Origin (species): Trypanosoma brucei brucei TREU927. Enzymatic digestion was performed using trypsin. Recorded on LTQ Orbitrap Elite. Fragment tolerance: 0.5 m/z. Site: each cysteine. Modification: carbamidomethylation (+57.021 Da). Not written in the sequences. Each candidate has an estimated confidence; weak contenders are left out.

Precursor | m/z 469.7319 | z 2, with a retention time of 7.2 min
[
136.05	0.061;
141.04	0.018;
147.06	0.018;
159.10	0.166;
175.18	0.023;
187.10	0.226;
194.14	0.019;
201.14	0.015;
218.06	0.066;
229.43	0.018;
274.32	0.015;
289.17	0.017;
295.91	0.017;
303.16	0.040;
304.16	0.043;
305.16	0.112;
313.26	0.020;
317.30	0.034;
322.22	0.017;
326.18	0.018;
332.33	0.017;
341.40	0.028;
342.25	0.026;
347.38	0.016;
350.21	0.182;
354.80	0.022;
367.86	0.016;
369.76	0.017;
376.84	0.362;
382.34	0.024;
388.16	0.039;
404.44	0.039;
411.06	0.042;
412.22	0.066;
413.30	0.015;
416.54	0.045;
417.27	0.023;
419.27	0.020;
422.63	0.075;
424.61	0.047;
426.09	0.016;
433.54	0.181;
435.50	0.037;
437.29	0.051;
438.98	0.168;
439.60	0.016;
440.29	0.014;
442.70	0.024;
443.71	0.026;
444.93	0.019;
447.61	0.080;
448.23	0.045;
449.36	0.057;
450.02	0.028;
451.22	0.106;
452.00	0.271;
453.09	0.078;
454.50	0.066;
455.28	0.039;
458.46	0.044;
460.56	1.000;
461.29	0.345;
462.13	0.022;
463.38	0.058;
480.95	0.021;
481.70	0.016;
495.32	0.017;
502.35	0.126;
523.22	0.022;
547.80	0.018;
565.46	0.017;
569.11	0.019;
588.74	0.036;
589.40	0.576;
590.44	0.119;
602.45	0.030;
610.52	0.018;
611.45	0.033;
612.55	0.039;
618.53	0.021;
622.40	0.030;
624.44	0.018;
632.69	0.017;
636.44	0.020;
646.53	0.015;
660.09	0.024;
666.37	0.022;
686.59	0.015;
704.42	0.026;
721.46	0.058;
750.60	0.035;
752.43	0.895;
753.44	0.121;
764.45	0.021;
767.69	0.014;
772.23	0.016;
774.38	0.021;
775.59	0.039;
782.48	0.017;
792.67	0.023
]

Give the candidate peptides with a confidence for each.
DAYSNAVAK (confidence 99%)

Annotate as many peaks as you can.
136.05 is Y immonium, 159.10 is a2, 187.10 is b2, 317.30 is y3, 350.21 is b3, 376.84 is y7++, 419.27 is b4-H2O, 437.29 is b4, 460.56 is precursor-H2O++, 502.35 is y5, 589.40 is y6, 590.44 is y6 13C, 622.40 is b6, 704.42 is b7-NH3, 721.46 is b7, 752.43 is y7, 753.44 is y7 13C, 774.38 is b8-H2O

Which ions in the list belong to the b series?
b2, b3, b4, b6 and b7.

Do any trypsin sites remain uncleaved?
There are none.

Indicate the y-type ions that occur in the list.
y3, y5, y6 and y7.